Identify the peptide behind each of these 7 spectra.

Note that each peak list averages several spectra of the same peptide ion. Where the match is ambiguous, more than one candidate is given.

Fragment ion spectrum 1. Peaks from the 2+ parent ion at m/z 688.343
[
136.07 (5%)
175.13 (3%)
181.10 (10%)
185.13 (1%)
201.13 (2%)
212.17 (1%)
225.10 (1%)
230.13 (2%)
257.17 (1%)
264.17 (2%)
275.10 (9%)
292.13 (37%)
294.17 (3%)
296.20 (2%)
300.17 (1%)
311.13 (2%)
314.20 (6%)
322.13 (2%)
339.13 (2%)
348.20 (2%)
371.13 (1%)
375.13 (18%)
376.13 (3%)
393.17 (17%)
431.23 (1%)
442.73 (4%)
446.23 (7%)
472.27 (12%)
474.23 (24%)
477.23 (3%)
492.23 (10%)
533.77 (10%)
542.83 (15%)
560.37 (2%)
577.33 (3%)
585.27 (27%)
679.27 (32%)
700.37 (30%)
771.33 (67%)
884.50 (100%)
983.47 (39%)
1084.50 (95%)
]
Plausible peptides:
  YQTVIADIC(cam)HR, probability 99%
Matched intensity: 91%
Assigned peaks: {"175.13": "y1", "264.17": "a2", "275.10": "b2-NH3", "292.13": "b2", "294.17": "y2-H2O", "375.13": "b3-H2O", "393.17": "b3", "442.73": "y7++", "472.27": "y3", "474.23": "b4-H2O", "492.23": "b4", "533.77": "y9-H2O++", "542.83": "y9++", "577.33": "a5", "585.27": "y4", "679.27": "precursor-H2O++", "700.37": "y5", "771.33": "y6", "884.50": "y7", "983.47": "y8", "1084.50": "y9"}

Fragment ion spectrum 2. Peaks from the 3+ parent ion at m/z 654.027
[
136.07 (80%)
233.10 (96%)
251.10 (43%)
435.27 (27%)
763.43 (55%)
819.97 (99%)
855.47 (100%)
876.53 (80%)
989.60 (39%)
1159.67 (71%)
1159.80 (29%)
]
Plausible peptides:
  YSAPSASHGLIISLQLFR, probability 90%
Matched intensity: 96%
Assigned peaks: {"136.07": "Y immonium", "233.10": "b2-H2O", "251.10": "b2", "435.27": "y3", "763.43": "y6", "819.97": "y15++ or b16++", "855.47": "y16++", "876.53": "y7", "989.60": "y8", "1159.67": "y10"}

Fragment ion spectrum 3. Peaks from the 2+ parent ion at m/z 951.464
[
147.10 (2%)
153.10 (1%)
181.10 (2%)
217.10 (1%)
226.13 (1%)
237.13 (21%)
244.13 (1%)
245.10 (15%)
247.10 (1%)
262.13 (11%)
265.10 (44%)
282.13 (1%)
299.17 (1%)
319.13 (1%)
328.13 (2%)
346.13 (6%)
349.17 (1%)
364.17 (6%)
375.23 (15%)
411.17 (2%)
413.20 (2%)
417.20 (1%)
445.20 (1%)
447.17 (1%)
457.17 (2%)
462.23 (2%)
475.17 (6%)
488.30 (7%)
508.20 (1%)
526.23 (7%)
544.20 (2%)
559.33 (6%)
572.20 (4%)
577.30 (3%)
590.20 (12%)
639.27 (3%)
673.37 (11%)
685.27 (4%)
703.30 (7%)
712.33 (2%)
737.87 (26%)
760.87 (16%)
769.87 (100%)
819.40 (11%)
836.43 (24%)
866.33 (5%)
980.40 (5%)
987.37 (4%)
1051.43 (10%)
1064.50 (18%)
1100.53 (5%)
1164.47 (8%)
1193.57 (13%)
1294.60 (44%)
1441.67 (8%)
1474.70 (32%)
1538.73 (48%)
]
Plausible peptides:
  TYVPM(ox)TEDIYNAIIDK, probability 99%
Matched intensity: 75%
Assigned peaks: {"147.10": "y1", "237.13": "a2", "244.13": "y2-H2O", "245.10": "y2-NH3", "247.10": "b2-H2O", "262.13": "y2", "265.10": "b2", "346.13": "b3-H2O", "364.17": "b3", "375.23": "y3", "475.17": "y8++", "488.30": "y4", "559.33": "y5", "590.20": "b5-H2O", "673.37": "y6", "712.33": "y12-H2O++", "760.87": "y13-H2O++", "769.87": "y13++", "819.40": "y7-NH3 or y14++", "836.43": "y7", "1064.50": "y9", "1193.57": "y10", "1294.60": "y11", "1441.67": "y12", "1538.73": "y13"}

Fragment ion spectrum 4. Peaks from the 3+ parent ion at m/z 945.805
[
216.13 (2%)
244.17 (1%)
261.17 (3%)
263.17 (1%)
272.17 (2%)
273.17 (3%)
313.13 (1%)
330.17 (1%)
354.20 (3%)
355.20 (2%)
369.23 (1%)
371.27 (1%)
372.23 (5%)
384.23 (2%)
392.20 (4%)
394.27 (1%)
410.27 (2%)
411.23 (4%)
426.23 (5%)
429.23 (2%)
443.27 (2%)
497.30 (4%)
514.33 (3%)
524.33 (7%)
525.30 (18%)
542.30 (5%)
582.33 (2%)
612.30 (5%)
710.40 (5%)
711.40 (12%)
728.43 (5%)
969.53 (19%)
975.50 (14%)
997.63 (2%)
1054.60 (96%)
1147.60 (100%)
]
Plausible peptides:
  VGNTGLWGLVNNAGISGHLGPNEWMNK, probability 90%
Matched intensity: 85%
Assigned peaks: {"261.17": "y2", "372.23": "b4", "392.20": "y3", "429.23": "b5", "524.33": "b6-H2O", "525.30": "b6-NH3", "542.30": "b6", "710.40": "b7-H2O", "711.40": "b7-NH3", "728.43": "b7", "969.53": "y18++ or a10", "975.50": "y8", "1054.60": "y20++", "1147.60": "y21++"}

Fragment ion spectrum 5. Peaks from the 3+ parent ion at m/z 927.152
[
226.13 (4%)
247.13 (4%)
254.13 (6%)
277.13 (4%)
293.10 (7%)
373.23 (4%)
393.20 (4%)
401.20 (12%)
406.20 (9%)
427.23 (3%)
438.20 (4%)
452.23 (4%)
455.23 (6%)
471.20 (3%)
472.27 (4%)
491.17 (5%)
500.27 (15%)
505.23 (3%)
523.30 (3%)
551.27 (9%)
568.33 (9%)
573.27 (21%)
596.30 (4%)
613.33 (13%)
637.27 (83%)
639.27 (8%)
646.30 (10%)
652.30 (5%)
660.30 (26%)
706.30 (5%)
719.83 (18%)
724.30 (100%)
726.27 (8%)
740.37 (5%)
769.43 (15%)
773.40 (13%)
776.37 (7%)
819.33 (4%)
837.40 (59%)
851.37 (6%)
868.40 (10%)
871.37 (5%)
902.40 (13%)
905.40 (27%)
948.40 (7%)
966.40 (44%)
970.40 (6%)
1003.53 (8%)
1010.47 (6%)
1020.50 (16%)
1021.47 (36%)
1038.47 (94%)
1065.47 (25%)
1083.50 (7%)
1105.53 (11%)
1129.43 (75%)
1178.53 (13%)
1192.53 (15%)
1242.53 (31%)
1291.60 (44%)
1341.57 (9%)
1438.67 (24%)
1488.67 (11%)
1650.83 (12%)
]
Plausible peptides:
  VANGLLGDQGLPGVFVLYELSPM(ox)M(ox)VK, probability 99%
Matched intensity: 72%
Assigned peaks: {"393.20": "y3", "427.23": "a5", "438.20": "b5-NH3", "455.23": "b5", "551.27": "b6-NH3", "568.33": "b6", "637.27": "y5", "646.30": "b14++", "706.30": "y6-H2O", "719.83": "b15++", "724.30": "y6", "740.37": "b8", "769.43": "b16++", "819.33": "y7-H2O", "837.40": "y7", "851.37": "b9-NH3", "868.40": "b9", "871.37": "y15++", "948.40": "y8-H2O", "966.40": "y8", "1010.47": "a11", "1020.50": "b11-H2O or y18++", "1021.47": "b11-NH3", "1038.47": "b11", "1129.43": "y9", "1192.53": "b13", "1242.53": "y10", "1291.60": "b14", "1341.57": "y11", "1438.67": "b15", "1488.67": "y12", "1650.83": "b17"}

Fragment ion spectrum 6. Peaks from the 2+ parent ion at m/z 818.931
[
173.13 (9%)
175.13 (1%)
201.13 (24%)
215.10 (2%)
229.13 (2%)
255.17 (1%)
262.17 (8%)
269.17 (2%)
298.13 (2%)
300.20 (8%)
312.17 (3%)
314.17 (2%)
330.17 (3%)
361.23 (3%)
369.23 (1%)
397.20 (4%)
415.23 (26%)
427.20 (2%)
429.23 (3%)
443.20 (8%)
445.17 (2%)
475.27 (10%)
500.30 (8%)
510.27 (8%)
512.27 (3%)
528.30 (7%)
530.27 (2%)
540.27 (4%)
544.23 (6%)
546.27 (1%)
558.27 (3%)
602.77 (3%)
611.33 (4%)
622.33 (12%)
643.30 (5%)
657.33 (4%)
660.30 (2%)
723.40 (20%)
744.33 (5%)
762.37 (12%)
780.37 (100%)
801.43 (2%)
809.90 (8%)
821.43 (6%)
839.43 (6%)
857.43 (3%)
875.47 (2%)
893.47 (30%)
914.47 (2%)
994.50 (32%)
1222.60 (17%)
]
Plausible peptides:
  TVVDIDTLGTFNVSR, probability 99%
Matched intensity: 84%
Assigned peaks: {"173.13": "a2", "175.13": "y1", "201.13": "b2", "262.17": "y2", "300.20": "b3", "361.23": "y3", "397.20": "b4-H2O", "415.23": "b4", "475.27": "y4", "500.30": "a5", "510.27": "b5-H2O", "528.30": "b5", "622.33": "y5", "643.30": "b6", "660.30": "y12-H2O++", "723.40": "y6", "744.33": "b7", "762.37": "y7-H2O", "780.37": "y7", "809.90": "precursor-H2O++", "839.43": "b8-H2O", "857.43": "b8", "875.47": "y8-H2O", "893.47": "y8", "914.47": "b9", "994.50": "y9", "1222.60": "y11"}

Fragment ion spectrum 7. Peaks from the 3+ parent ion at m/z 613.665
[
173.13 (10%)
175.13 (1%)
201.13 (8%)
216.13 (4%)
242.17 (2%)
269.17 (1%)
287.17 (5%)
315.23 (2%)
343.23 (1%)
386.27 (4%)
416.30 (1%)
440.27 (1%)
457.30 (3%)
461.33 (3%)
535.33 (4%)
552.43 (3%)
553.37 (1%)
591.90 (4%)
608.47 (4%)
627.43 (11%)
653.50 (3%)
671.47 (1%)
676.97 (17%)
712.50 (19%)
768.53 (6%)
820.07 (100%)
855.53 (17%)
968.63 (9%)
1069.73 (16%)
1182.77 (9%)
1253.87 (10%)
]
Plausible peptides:
  TVNTAVALTLSC(cam)FGTKR, probability 99%
Matched intensity: 91%
Assigned peaks: {"173.13": "a2", "201.13": "b2", "287.17": "a3", "315.23": "b3", "416.30": "b4", "461.33": "y4", "535.33": "y9++", "591.90": "y10++", "608.47": "y5", "627.43": "y11++", "676.97": "y12++", "712.50": "y13++", "768.53": "y6", "820.07": "y15++", "855.53": "y7", "968.63": "y8", "1069.73": "y9", "1182.77": "y10", "1253.87": "y11"}

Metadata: The sample was obtained from Rattus norvegicus. The method of fragmentation was CID. The fragment scans are low resolution (about ±0.5 m/z).